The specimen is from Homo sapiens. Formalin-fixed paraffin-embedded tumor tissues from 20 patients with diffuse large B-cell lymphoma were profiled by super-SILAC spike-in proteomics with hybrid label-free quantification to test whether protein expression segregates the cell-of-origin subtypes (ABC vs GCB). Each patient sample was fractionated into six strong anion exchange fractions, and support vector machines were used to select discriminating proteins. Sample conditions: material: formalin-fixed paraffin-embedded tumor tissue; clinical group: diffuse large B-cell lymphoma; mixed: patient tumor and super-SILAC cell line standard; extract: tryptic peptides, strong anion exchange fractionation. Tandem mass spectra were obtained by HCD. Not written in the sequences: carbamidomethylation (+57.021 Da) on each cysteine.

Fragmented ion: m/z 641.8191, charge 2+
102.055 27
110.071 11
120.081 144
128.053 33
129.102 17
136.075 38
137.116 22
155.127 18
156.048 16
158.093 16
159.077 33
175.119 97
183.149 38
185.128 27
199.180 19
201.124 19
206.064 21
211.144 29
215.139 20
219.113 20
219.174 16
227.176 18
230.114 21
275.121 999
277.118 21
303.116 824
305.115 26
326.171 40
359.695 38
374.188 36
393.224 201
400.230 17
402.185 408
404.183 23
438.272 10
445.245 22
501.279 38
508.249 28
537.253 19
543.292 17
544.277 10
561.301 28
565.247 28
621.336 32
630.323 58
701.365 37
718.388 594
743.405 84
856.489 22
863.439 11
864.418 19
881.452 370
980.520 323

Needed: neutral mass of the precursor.
By the relation M = (m/z − 1.00728) × 2, M is 1281.624 Da.

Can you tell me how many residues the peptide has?
The peptide is 10 residues long.

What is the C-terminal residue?
Residue: arginine (R).

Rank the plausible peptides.
[Carbamyl]-CVVYPLDFAR (99%)

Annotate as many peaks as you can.
y1 +R: 175.119
y3 +FA: 393.224
y4 +D: 508.249
y5 +L: 621.336
y6 +P: 718.388
y6++: 359.695
y7 +Y: 881.452
y8 +V: 980.520
b2 +[Carbamyl]-CV: 303.116
b3 +V: 402.185
b4 +Y: 565.247
y1-NH3: 158.093
y6-NH3: 701.365
y7-H2O: 863.439
y7-NH3: 864.418
a2: 275.121
a3: 374.188
a4: 537.253
internal PL-CO: 183.149
internal PL: 211.144
internal FA: 219.113
internal PLD: 326.171
internal PLDFA: 544.277
imm F: 120.081
imm Y: 136.075

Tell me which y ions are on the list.
y1, y3, y4, y5, y6, y7 and y8.

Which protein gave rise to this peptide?
ADP/ATP translocase 4 (SLC25A31, Q9H0C2), residues 141 to 150.